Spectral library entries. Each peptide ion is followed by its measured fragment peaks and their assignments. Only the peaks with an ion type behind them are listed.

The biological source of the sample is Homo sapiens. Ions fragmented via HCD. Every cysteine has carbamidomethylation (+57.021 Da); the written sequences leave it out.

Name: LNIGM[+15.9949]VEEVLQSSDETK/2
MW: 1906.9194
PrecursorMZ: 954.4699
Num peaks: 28
129.103 7 y1-H2O
147.113 10 y1
171.114 9 IG internal
211.109 11 b2-NH3
228.135 100 b2
248.161 16 y2
318.149 10 IGM[+15.9949] internal
359.195 11 y3-H2O
492.230 9 y4
545.277 9 b5
579.267 16 y5
627.316 15 b6-NH3
644.340 12 b6
666.296 71 y6
776.336 13 y7-H2O
777.331 13 y7-NH3
794.356 48 y7
889.405 13 y16-NH3²⁺
907.442 78 y8
922.471 17 precursor-CH4SO²⁺
984.468 12 b9-NH3
1006.508 21 y9
1135.547 52 y10
1264.600 81 y11
1363.656 48 y12
1510.711 17 y13
1567.719 39 y14
1568.733 43 y14 13C
Probability: 0.99